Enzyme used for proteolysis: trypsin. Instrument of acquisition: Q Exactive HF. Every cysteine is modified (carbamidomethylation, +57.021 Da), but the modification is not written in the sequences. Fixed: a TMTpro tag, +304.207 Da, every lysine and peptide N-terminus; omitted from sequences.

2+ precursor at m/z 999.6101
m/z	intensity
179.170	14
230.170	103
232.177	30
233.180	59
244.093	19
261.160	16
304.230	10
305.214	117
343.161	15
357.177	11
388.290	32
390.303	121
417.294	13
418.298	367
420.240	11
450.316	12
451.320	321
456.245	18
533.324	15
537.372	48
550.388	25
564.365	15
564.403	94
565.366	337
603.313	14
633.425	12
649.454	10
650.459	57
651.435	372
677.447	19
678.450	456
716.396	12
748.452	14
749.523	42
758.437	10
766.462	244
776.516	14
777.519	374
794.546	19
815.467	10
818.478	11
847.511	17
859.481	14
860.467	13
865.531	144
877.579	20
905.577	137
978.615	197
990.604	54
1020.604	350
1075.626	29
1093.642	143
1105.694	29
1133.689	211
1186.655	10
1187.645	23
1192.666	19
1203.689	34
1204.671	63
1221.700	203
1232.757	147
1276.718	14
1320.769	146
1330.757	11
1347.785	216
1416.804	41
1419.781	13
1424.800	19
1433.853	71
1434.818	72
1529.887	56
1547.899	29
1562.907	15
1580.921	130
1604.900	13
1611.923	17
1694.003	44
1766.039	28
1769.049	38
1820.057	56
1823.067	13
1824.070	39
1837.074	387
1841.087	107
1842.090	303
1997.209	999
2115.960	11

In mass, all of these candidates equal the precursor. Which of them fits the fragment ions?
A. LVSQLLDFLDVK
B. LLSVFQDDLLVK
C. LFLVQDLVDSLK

Choice C, LFLVQDLVDSLK. Matched b and y fragment ions: 5 for A, 5 for B and 22 for C.

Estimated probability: 99%
Interpreted peaks:
* 244.09 = internal QD
* 261.16 = internal FL
* 305.21 = cleaved tag
* 343.16 = internal VQD
* 357.18 = internal QDL
* 390.30 = a1
* 418.30 = b1
* 451.32 = y1
* 456.25 = internal LVQD
* 537.37 = a2
* 564.40 = y2
* 565.37 = b2
* 633.43 = y3-H2O
* 650.46 = a3
* 651.44 = y3
* 678.45 = b3
* 748.45 = y4-H2O
* 749.52 = a4
* 766.46 = y4
* 777.52 = b4
* 865.53 = y5
* 877.58 = a5
* 905.58 = b5
* 978.62 = y6
* 990.60 = p-H2O²⁺
* 1020.60 = b6
* 1075.63 = y7-H2O
* 1093.64 = y7
* 1105.69 = a7
* 1133.69 = b7
* 1203.69 = y8-H2O
* 1204.67 = y8-NH3
* 1221.70 = y8
* 1232.76 = b8
* 1320.77 = y9
* 1330.76 = b9-NH3
* 1347.79 = b9
* 1416.80 = b10-H2O
* 1433.85 = y10
* 1434.82 = b10
* 1529.89 = b11-H2O
* 1547.90 = b11
* 1562.91 = y11-H2O
* 1580.92 = y11